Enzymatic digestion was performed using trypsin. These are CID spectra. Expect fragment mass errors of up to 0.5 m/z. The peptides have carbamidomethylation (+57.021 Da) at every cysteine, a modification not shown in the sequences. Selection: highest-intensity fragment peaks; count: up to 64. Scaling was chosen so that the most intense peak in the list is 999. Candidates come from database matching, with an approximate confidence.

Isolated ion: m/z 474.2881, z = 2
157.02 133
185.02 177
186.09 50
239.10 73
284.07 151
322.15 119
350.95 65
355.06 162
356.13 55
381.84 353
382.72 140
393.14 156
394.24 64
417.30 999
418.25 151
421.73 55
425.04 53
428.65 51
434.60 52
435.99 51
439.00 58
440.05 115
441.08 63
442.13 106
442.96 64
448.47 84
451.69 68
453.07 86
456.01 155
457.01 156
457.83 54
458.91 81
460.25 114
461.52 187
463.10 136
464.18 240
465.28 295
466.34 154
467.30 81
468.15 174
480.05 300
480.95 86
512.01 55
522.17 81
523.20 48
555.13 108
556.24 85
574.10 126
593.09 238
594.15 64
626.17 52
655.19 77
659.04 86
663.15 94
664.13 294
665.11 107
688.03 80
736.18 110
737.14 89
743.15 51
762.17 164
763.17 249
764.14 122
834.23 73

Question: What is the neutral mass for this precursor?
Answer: Neutral mass = 2 × (m/z − 1.00728) = 946.562 Da.

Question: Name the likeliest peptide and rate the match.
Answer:
#1 ALVALSAFR (confidence 99%)

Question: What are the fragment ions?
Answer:
mz,ion
381.84,y7(2+)
480.05,y4
465.28,precursor-H2O(2+)
664.13,y6
763.17,y7
593.09,y5
185.02,b2
468.15,b5
355.06,b4
393.14,y3
284.07,b3
463.10,y4-NH3
157.02,a2 or y1-H2O
764.14,y7 isotope
322.15,y2
555.13,b6
665.11,y6 isotope
480.95,y4 isotope
594.15,y5 isotope
356.13,b4 isotope
626.17,b7

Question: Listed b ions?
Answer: b2, b3, b4, b5, b6 and b7.

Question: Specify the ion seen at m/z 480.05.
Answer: Peak at m/z 480.05, assigned y4: the last 4 residues (SAFR), charge 1+.